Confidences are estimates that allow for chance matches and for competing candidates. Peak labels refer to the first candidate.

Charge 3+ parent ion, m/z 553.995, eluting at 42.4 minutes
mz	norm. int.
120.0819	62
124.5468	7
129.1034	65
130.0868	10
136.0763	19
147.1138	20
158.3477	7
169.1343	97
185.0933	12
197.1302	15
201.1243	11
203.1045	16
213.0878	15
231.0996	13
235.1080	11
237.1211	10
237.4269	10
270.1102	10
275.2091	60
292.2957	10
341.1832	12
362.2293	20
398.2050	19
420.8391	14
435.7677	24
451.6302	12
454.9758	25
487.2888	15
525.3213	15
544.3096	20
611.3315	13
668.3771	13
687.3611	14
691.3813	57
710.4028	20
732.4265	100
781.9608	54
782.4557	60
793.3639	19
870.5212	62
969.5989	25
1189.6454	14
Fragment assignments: y1 +K (147.1138) | y2 +K (275.2091) | y4 +PD (487.2888) | y5 +G (544.3096) | y6 +F (691.3813) | y13(2+) (732.4265) | y14(2+) +V (781.9608) | b2 +PV (197.1302) | b5 +TAR (525.3213) | b7(2+) +VV (362.2293) | b8 +F (870.5212) | b8(2+) (435.7677) | b9 +V (969.5989) | y1-H2O (129.1034) | y1-NH3 (130.0868) | a2 (169.1343) | internal PD-CO (185.0933) | internal VT (201.1243) | internal PD (213.0878) | internal GPD (270.1102) | internal PDK (341.1832) | internal GPDK (398.2050) | imm. F (120.0819) | y14(2+) isotope (782.4557)
Candidate peptides:
  PVTARVVFVFGPDKK [very strong]
Chemical formula: C79H126N20O19
Bonds covered: 10 of 14
From protein: Peroxiredoxin-6 (PRDX6, P30041)
Observed mass: 1658.963 Da
Stretches of unproven order: T3-R5, P12-D13

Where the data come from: Organism(s): Homo sapiens. The experiment used HCD for fragmentation.